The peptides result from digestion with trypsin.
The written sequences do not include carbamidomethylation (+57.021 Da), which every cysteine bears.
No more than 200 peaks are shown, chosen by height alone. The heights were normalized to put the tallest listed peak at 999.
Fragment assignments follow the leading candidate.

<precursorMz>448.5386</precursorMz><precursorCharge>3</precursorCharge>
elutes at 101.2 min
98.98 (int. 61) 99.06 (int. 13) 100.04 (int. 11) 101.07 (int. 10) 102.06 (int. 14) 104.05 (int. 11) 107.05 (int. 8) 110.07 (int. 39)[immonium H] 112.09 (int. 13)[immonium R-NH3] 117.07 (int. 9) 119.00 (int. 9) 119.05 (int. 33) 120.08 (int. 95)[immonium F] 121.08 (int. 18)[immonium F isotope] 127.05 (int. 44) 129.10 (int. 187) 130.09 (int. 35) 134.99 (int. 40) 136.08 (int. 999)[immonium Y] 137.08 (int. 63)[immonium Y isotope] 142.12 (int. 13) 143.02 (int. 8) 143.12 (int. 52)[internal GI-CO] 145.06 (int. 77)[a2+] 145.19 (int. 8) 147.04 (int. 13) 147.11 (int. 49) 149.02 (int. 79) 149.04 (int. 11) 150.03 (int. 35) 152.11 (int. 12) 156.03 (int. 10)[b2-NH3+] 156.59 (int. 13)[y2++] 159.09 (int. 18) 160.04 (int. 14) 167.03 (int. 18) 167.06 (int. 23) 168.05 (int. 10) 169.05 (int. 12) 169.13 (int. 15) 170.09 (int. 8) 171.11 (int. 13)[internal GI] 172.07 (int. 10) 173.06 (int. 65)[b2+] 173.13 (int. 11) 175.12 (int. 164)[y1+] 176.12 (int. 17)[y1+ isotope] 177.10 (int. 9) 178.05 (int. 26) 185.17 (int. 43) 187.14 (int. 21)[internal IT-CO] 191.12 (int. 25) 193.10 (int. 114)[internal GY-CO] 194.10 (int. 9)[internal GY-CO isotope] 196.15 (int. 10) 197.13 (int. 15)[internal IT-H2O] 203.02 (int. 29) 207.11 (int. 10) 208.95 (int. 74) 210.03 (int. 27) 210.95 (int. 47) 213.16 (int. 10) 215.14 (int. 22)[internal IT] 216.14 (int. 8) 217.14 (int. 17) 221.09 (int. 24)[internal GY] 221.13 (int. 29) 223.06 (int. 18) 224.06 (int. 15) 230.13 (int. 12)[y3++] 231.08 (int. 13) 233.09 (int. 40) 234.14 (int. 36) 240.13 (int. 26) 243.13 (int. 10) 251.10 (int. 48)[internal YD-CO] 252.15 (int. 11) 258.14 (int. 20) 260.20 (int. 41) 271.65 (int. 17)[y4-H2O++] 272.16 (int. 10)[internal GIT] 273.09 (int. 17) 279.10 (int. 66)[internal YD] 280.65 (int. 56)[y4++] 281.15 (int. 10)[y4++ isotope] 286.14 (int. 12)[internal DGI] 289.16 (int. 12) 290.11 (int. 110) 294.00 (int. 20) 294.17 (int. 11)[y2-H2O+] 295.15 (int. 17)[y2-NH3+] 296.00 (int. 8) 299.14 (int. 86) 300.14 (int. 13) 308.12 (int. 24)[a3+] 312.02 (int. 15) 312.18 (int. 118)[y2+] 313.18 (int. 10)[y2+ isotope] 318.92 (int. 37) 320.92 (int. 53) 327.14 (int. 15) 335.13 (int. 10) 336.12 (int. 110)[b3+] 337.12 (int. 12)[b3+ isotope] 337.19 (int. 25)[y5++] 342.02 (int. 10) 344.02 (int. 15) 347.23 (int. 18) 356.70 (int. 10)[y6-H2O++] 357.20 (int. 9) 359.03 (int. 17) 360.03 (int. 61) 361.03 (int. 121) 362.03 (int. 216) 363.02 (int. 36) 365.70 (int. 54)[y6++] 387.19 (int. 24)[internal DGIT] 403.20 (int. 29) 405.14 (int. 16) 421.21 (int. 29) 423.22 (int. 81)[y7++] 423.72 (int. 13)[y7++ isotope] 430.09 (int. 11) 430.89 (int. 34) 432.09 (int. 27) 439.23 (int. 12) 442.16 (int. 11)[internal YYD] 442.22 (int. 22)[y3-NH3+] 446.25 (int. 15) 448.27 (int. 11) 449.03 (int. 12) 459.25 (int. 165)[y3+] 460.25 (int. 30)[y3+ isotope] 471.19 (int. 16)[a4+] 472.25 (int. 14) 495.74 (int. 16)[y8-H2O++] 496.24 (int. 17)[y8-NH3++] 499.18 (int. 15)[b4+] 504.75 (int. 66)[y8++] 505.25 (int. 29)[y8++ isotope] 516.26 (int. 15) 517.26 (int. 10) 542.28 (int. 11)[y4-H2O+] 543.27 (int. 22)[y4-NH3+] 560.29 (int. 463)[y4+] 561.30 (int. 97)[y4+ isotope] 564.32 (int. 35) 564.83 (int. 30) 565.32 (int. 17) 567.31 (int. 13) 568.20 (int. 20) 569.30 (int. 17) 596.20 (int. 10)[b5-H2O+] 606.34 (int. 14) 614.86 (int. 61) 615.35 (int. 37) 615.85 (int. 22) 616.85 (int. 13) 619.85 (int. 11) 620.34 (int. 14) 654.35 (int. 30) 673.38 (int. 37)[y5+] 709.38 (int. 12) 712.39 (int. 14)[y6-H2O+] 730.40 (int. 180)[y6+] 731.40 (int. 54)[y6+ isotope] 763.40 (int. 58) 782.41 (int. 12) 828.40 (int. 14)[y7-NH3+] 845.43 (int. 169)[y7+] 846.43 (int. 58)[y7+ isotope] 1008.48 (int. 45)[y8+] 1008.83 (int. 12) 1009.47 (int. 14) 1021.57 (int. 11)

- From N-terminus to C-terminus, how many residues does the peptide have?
  Its length is 11 residues.

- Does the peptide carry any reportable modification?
  Modified: yes (deamidation on N1).

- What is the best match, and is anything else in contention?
  N[+0.9840]GYYDGITFHR - almost certain

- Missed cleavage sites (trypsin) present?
  Count: 0.

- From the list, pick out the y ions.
  y1, y2, y3, y4, y5, y6, y7 and y8.

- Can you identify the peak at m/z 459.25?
  m/z 459.25 corresponds to y3+, i.e. the last 3 residues (FHR), charge 1+.

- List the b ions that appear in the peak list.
  b2, b3 and b4.